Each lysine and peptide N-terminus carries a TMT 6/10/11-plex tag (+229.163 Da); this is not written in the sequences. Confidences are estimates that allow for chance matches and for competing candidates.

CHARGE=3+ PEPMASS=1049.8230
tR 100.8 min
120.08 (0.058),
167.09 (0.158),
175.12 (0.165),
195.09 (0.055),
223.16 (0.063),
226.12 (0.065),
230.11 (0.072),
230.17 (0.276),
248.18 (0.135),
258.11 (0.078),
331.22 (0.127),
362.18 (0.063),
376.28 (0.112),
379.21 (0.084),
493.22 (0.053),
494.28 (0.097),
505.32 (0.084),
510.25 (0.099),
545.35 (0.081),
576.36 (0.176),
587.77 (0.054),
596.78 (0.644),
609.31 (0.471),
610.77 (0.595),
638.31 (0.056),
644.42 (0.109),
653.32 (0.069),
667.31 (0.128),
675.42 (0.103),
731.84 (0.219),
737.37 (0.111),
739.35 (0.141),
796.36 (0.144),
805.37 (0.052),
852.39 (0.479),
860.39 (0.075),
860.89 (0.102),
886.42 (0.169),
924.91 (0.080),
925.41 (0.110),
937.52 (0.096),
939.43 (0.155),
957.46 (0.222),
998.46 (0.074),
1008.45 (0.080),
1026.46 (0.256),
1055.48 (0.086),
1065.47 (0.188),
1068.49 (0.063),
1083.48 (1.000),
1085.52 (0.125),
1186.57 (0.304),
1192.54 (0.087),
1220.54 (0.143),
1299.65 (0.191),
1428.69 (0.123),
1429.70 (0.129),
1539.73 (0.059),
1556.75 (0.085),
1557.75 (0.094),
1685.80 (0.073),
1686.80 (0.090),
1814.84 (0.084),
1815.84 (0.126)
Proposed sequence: TYDQDSSGHIEEQELTQAFTQMGFR, 0.99
Modified residues: only the fixed ones; Share of listed intensity explained: 81%; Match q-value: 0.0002; Source protein: GH27120p (Pef, Q7K2L7); Taxon: Drosophila melanogaster
Matched peaks: 120.08 (Imm-F), 167.09 (int(GH-CO)), 175.12 (y1), 195.09 (int(GH)), 230.11 (int(TQ)), 230.17 (tag ion), 258.11 (int(EQ)), 331.22 (b1), 362.18 (y3-NH3), 379.21 (y3), 493.22 (y4-NH3), 494.28 (b2), 510.25 (y4), 609.31 (b3), 610.77 (b9^2), 638.31 (y5), 667.31 (b10^2), 731.84 (b11^2), 737.37 (b4), 739.35 (y6), 796.36 (b12^2), 852.39 (b5), 860.39 (b13^2), 860.89 (b13^2 isotope), 886.42 (y7), 924.91 (b14^2), 925.41 (b14^2 isotope), 939.43 (b6), 957.46 (y8), 998.46 (a7), 1008.45 (b7-H2O), 1026.46 (b7), 1055.48 (a8), 1065.47 (b8-H2O), 1068.49 (y9-NH3), 1083.48 (b8), 1085.52 (y9), 1186.57 (y10), 1192.54 (a9), 1220.54 (b9), 1299.65 (y11), 1428.69 (y12), 1429.70 (y12 isotope), 1539.73 (y13-NH3), 1556.75 (y13), 1557.75 (y13 isotope), 1685.80 (y14), 1686.80 (y14 isotope), 1814.84 (y15), 1815.84 (y15 isotope)

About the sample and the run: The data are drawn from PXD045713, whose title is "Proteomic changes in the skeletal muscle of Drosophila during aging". Sample: Drosophila melanogaster. Digestion was done with trypsin. Recorded with HCD fragmentation (instrument: Orbitrap Fusion).